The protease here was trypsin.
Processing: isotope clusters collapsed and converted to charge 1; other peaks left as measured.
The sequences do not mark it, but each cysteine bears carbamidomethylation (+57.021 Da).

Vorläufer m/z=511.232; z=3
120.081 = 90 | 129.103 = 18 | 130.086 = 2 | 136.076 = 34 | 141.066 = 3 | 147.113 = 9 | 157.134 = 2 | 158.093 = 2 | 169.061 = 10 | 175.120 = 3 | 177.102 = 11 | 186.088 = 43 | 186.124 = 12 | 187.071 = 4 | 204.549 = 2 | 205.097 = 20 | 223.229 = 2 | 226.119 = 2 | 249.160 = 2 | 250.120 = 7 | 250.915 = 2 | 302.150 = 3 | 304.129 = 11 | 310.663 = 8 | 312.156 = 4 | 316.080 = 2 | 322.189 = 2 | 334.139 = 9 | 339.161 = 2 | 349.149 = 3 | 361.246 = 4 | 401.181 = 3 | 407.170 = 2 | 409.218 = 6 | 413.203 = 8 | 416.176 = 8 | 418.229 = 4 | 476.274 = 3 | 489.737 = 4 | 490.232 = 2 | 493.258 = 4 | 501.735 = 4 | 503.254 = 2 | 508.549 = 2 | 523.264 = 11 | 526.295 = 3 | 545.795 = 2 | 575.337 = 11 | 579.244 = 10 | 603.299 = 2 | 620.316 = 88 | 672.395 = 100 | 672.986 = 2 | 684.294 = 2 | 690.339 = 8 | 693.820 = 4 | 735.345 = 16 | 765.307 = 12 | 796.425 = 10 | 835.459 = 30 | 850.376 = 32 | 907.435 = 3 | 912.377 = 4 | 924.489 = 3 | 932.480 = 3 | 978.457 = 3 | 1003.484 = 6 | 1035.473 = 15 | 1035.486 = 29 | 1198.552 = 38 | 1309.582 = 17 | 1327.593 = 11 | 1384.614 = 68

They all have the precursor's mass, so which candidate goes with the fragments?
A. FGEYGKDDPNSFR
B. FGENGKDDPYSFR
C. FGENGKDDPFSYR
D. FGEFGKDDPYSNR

The peptide is FGEYGKDDPNSFR (A).

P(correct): 99%
Explained peaks:
120.081	imm(F)
136.076	imm(Y)
158.093	y1-NH3
169.061	internal GE-H2O
175.120	y1
177.102	a2
186.124	internal GK
187.071	internal GE
205.097	b2
302.150	y5-NH3++
310.663	y5++
322.189	y2
334.139	b3
349.149	internal NSF
409.218	y3
416.176	internal GKDD
489.737	y8++
523.264	y4
620.316	y5
684.294	y12-NH3++
735.345	y6
850.376	y7
912.377	b8
978.457	y8
1035.486	y9
1198.552	y10
1309.582	y11-H2O
1327.593	y11
1384.614	y12